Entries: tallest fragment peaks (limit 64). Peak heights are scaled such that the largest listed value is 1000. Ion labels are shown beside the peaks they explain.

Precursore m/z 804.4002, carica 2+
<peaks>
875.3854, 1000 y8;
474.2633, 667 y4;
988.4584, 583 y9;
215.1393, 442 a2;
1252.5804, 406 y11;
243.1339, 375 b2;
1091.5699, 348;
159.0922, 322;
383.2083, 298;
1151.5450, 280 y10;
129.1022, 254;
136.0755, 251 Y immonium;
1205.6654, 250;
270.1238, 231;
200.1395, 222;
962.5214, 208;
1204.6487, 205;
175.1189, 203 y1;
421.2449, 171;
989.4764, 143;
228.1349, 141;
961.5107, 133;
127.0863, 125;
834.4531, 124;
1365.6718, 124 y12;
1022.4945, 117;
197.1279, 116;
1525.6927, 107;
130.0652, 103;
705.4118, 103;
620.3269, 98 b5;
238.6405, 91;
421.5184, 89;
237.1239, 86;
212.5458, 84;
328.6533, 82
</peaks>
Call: EIITYLGNDDPTTR [99%]
Mods: none | Elemental formula: C69H110N18O26 | Monoisotopic mass: 1606.7839 Da | Precursor mass error: +1.2 ppm | Backbone bonds with an ion: 7 of 13 | Order not fixed by the main ion series: E1-I2, G7-D10, P11-T13

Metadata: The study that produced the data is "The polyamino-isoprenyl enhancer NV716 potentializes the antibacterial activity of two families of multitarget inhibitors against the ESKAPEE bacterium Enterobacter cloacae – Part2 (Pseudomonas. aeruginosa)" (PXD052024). The sample is from Pseudomonas aeruginosa BWHPSA046. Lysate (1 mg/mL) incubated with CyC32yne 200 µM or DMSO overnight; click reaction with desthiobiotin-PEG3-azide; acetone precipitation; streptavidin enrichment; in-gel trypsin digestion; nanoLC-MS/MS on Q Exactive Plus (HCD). Sample conditions: strain: PAO1; material: total cell lysate; extract: streptavidin enrichment of desthiobiotin-clicked proteins. Protease used: trypsin. MS/MS acquired on Q Exactive Plus. The software merged each recognised isotope cluster into one peak at charge 1.